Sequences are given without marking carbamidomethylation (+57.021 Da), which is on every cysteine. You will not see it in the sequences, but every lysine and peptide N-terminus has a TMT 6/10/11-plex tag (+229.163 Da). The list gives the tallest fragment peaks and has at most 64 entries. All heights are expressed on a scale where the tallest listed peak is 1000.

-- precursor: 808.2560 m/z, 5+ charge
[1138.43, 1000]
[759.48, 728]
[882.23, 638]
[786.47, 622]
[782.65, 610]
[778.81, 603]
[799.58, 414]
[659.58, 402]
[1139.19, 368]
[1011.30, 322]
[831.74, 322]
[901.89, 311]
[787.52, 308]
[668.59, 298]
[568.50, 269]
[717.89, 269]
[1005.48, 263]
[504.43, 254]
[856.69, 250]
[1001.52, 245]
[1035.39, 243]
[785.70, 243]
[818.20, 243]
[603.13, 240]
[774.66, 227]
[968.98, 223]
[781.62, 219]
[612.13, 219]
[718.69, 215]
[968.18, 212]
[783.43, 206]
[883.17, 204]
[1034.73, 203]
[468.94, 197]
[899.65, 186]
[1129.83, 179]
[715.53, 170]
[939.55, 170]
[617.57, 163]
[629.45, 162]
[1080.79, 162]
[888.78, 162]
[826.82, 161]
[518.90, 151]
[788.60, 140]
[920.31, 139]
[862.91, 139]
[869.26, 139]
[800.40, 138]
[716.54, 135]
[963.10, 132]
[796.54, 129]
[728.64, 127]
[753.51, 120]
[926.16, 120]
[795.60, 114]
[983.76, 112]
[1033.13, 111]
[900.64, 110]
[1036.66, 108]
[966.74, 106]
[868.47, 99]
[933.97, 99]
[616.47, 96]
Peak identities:
616.47: y5
715.53: y6
786.47: y7
899.65: y8
1036.66: y9
1138.43: y18 2+
759.48: y18 3+
901.89: y22 3+
1011.30: y25 3+
629.45: b5
799.58: b7
468.94: b8 2+
504.43: b9 2+
568.50: b10 2+
612.13: b11 2+
668.59: b12 2+
717.89: b13 2+
782.65: b14 2+
818.20: b15 2+
882.23: b16 2+
787.52: y7 13C
800.40: b7 13C
900.64: y8 13C
Assignment: GSLAAVAHAQSLVEAQPNVDKLVEDHLAVQSLIR
P(correct): 99%
Explained intensity: 49%
From protein: 2-oxoglutarate dehydrogenase complex component E1 (OGDH, Q02218)
Position in protein: 102-135
Protein's organism: Homo sapiens
Measured neutral mass: 4036.244 Da
Order taken from the database: G1-A5, V6-A7, P17-D25, Q30-R34

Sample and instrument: Source species: Homo sapiens. Protease: trypsin. Fragment spectra were generated by CID and measured on Orbitrap Fusion Lumos. Fragment masses are of low resolution, good to about 0.5 m/z.